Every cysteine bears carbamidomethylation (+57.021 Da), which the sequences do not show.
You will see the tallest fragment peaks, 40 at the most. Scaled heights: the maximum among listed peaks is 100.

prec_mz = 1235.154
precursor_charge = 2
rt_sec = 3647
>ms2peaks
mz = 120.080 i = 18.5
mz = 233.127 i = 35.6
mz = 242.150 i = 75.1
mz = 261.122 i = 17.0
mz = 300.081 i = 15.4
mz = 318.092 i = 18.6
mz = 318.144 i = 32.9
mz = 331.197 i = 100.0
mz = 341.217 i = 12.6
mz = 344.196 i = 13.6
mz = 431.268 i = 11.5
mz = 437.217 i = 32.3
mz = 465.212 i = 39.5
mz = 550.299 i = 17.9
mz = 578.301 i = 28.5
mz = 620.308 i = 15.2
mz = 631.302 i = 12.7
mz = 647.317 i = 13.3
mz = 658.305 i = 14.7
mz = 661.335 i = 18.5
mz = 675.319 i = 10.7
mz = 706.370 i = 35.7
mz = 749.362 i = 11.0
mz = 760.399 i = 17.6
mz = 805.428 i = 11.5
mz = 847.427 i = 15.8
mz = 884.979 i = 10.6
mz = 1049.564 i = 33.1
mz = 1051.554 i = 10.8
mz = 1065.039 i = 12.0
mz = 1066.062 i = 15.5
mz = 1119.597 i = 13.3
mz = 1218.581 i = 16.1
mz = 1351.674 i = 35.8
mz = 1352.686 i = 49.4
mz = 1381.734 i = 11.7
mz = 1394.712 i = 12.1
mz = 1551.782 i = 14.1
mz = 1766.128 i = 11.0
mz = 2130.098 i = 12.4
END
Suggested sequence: IQVPYGFLTVSTNPFVFEVPSK, probability 90%
Mods: none
Formula: C119H177N25O32
Matched intensity: 55%
Bond coverage: 8 of 21
From protein: 4-galactosyl-N-acetylglucosaminide 3-alpha-L-fucosyltransferase 9 (FUT9, Q9Y231)
Residues: 164-185
Measured neutral mass: 2468.293 Da
Residues the ladder does not order: I1-Q2, P4-F7, T9-V10, S11-N13, P14-V16, F17-V19, P20-K22
Fragment ions:
* 331.197 = y3
* 242.150 = b2
* 1352.686 = y12 13C
* 465.212 = int PYGF
* 1351.674 = y12
* 706.370 = y6
* 1049.564 = y9
* 318.144 = int PYG
* 120.080 = imm(F)
* 620.308 = int PFVFE
* 1551.782 = y14
* 344.196 = int PFV
* 341.217 = b3
* 1065.039 = y19++
* 805.428 = b7

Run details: Species sampled: Homo sapiens. Fragmentation: HCD.